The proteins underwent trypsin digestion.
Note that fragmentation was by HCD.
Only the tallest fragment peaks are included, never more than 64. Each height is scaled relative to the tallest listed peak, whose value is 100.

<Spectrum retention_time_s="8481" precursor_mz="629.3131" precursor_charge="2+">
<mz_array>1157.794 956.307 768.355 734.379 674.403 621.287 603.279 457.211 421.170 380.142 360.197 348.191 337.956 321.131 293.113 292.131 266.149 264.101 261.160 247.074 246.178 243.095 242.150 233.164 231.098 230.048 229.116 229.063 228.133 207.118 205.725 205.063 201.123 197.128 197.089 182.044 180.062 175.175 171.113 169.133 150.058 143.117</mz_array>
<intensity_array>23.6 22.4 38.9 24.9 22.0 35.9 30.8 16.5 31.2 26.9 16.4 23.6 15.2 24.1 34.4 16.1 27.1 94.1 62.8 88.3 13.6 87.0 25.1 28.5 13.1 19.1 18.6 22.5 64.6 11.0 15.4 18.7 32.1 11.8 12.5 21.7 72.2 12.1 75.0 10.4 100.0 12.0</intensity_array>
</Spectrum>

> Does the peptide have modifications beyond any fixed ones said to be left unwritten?
Nope.

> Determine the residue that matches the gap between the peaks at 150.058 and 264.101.
The observed gap, 114.043, agrees with the residue mass of asparagine (N), 114.043.

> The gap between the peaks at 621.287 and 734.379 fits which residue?
The gap is 113.092, which matches leucine or isoleucine (L/I), residue mass 113.084.

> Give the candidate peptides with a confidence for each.
IGAYESLFLNM, 0.99

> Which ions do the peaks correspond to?
143.117: a2
150.058: y1
171.113: b2
242.150: b3
247.074: y2-NH3
264.101: y2
292.131: int GAY
348.191: int SLF
380.142: int YES
421.170: int GAYE
603.279: b6-H2O
621.287: b6
734.379: b7

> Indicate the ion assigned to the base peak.
For m/z 150.058, the assignment is y1: the last residue (M), charge 1+.

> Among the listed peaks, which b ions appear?
b2, b3, b6 and b7.

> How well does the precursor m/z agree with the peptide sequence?
The calculated m/z equals 629.3128; accordingly, the error equals +0.4 ppm.

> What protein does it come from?
Pyridoxal phosphate-dependent aminotransferase (B9G79_07925, A0A1Z3N7P2, Bdellovibrio bacteriovorus), residues 236 to 246.